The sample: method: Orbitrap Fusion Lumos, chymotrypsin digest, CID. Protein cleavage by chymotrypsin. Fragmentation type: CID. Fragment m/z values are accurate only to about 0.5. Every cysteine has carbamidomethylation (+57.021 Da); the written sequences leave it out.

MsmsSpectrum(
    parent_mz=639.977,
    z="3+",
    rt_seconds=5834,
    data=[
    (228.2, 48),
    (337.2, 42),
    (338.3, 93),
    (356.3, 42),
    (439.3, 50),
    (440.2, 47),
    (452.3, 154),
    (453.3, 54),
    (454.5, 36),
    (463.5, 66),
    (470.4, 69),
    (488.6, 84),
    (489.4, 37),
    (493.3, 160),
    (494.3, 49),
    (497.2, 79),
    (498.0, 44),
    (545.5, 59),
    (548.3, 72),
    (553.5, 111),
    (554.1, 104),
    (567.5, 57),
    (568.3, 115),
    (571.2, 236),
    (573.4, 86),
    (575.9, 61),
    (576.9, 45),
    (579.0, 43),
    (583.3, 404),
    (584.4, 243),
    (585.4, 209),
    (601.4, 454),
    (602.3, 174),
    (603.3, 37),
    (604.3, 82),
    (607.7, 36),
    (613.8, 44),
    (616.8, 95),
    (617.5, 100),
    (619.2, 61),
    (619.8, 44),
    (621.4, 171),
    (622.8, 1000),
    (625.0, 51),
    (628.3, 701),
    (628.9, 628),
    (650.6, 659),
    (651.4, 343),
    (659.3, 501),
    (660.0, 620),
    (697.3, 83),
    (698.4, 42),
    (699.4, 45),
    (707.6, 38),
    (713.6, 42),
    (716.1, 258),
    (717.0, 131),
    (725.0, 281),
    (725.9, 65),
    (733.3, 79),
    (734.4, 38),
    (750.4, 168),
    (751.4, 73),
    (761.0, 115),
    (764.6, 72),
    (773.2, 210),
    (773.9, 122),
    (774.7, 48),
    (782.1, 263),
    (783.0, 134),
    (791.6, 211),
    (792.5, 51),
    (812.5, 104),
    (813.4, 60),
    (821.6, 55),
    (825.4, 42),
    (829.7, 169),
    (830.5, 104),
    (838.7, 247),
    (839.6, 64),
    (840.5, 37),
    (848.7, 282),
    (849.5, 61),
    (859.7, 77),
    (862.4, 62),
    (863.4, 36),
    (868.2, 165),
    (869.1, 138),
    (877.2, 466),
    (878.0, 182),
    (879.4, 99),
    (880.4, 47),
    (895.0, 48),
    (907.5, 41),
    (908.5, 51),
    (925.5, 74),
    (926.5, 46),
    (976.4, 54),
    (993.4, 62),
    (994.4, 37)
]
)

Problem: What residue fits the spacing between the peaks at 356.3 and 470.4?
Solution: The residue matching the gap of 114.1 is asparagine (N), residue mass 114.0.

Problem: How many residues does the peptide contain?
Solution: A total of 16 residues.

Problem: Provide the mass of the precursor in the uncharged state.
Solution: Evaluating 3 × (m/z − 1.00728) gives 1916.909 Da.

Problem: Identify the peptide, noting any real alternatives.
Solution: EILNMPNLNEEQRNGF
ID confidence: 99%
Lower-ranked matches: none

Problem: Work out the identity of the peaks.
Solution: 337.2 [y3] | 338.3 [b3-H2O] | 356.3 [b3] | 452.3 [b4-H2O] | 470.4 [b4] | 493.3 [y4] | 494.3 [y4 13C] | 554.1 [y9 2+] | 573.4 [a5] | 583.3 [b5-H2O] | 601.4 [b5] | 602.3 [b5 13C] | 604.3 [y5-NH3] | 621.4 [y5] | 659.3 [y11 2+] | 725.0 [y12 2+] | 750.4 [y6] | 751.4 [y6 13C] | 782.1 [y13 2+] | 791.6 [b13 2+] | 812.5 [b7] | 813.4 [b7 13C] | 838.7 [y14 2+] | 848.7 [b14 2+] | 877.2 [b15 2+] | 879.4 [y7] | 880.4 [y7 13C] | 895.0 [y15 2+] | 925.5 [b8] | 926.5 [b8 13C] | 993.4 [y8] | 994.4 [y8 13C]

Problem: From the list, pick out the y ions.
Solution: y3, y4, y5, y6, y7, y8, y9, y11, y12, y13, y14 and y15.

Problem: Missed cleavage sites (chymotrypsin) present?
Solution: Count: 2. Location: after L3 and L8.

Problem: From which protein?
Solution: Immunoglobulin G-binding protein A (spa, P38507, Staphylococcus aureus), residues 110 to 125.

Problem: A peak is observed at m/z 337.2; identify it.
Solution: m/z 337.2 represents y3, namely the last 3 residues (NGF), charge 1+.